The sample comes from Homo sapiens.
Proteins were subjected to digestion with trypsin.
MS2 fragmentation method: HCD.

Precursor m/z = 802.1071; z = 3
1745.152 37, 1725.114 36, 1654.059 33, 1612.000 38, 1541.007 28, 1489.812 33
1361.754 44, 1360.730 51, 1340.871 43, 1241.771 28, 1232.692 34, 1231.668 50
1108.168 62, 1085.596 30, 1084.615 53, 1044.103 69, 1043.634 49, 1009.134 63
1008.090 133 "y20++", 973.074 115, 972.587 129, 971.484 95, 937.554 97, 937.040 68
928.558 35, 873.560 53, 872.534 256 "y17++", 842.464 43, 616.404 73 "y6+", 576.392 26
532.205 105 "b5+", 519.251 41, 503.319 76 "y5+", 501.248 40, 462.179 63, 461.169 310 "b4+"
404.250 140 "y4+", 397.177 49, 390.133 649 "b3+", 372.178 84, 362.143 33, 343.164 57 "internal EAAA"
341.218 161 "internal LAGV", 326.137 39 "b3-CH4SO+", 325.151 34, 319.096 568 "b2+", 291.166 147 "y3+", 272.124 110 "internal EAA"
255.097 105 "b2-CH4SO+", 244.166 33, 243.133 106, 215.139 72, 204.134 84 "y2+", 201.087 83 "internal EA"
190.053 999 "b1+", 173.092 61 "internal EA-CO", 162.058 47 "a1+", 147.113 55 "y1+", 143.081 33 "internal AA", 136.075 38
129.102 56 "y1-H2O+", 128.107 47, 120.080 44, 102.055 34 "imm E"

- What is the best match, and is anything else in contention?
  - [+42.0106]-M[+15.9949]EAAAEPGNLAGVRHIILVLSGK - high

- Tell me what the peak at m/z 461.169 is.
  The peak at m/z 461.169 is assigned to b4+, which represents the first 4 residues (MEAA), charge 1+.

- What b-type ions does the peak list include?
  b1, b2, b3, b4 and b5.

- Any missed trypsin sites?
  Missed cleavage count: 1; located after R14.

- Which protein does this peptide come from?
  Cytosolic Fe-S cluster assembly factor NUBP2 (NUBP2, Q9Y5Y2), residues 1 to 23.